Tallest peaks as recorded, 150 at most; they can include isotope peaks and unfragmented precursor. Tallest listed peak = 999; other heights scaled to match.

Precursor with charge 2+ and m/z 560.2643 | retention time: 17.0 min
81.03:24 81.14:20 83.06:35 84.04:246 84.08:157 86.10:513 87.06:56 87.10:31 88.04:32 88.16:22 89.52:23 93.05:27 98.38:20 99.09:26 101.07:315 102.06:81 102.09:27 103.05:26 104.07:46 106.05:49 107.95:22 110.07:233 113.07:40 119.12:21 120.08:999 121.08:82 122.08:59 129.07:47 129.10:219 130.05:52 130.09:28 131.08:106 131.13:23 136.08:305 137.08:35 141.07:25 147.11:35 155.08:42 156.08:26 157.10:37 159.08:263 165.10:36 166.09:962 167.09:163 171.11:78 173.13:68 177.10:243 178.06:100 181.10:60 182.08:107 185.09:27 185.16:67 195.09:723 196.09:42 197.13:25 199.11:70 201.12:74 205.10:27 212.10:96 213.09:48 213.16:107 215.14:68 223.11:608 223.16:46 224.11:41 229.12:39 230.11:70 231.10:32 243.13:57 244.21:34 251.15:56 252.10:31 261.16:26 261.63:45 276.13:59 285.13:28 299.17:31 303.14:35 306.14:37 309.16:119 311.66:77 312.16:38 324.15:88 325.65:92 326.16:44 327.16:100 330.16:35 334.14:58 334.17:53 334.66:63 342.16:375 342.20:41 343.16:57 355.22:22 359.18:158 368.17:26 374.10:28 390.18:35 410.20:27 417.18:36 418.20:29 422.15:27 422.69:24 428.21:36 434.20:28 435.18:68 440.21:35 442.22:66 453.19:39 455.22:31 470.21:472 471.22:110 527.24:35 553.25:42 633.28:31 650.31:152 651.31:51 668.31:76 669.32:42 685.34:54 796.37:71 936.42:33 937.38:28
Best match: GHFQPTQTGF [99%]
Elemental formula: C51H70N14O15; Theoretical neutral mass: 1118.5145 Da; Intensity explained: 63%; Cleavages seen: 8 of 9; Protein match: G protein pathway suppressor 2 (GPS2, Q13227); Residues: 234-243; Stretches of unproven order: G1-H2
Peak identities: [(84.04, "Q-NH3 immonium"), (101.07, "Q immonium"), (110.07, "H immonium"), (120.08, "F immonium"), (121.08, "F immonium 13C"), (131.08, "internal TG-CO"), (141.07, "internal TG-H2O"), (159.08, "internal TG"), (166.09, "y(1)"), (167.09, "a(2)"), (171.11, "internal PT-CO"), (181.10, "internal PT-H2O"), (195.09, "b(2)"), (196.09, "b(2) 13C"), (199.11, "internal PT"), (205.10, "y(2)-H2O"), (212.10, "internal TQ-H2O"), (223.11, "y(2)"), (224.11, "y(2) 13C"), (230.11, "internal TQ"), (276.13, "internal FQ"), (285.13, "internal HF"), (306.14, "y(3)-H2O"), (309.16, "internal QPT-H2O"), (324.15, "y(3)"), (325.65, "b(6)-H2O(2+)"), (326.16, "b(6)-H2O(2+) 13C"), (327.16, "internal QPT"), (334.66, "b(6)(2+)"), (342.16, "b(3)"), (343.16, "b(3) 13C"), (390.18, "b(7)-NH3(2+)"), (428.21, "internal PTQT"), (434.20, "y(4)-H2O"), (440.21, "b(8)-H2O(2+)"), (442.22, "a(4)"), (453.19, "b(4)-NH3"), (470.21, "b(4)"), (471.22, "b(4) 13C"), (553.25, "y(5)"), (633.28, "y(6)-NH3"), (650.31, "y(6)"), (651.31, "y(6) 13C"), (668.31, "b(6)"), (669.32, "b(6) 13C"), (796.37, "b(7)"), (936.42, "b(9)-H2O")]

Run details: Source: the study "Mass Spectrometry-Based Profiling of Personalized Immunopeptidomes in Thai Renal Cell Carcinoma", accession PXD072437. The biological material was derived from Homo sapiens. Experimental condition: material: kidney tumour tissue; clinical group: renal cell carcinoma; extract: HLA class I immunopeptides (W6/32 immunoprecipitation); fraction: 1. No enzymatic digestion preceded the measurement of these peptides. MS instrument: Q Exactive HF.